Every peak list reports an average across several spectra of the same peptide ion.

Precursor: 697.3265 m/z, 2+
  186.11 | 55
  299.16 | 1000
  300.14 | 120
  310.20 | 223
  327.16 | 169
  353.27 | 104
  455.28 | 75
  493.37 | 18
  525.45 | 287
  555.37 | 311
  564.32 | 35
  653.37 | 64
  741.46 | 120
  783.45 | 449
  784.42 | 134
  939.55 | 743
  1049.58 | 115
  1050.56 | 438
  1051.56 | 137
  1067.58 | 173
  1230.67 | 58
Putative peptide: YYQGVIDNMYK
How sure: very high, 99%
Next best: none in contention
Calculated mass: 1392.6384 Da; Explained intensity: 89%; Bonds covered: 5 of 10
Marked peaks: a2 (299.16); y8 (939.55); y6 (783.45); y9-NH3 (1050.56); y4 (555.37); y9-H2O^2 (525.45); y2 (310.20); y9 (1067.58); b2 (327.16); y9-NH3 iso1 (1051.56); y6 iso1 (784.42); y9-H2O (1049.58); b3 (455.28); y5-NH3 (653.37)

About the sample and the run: Source species: Zea mays. MS/MS fragmentation: HCD. Fragment m/z values are accurate only to about 0.5.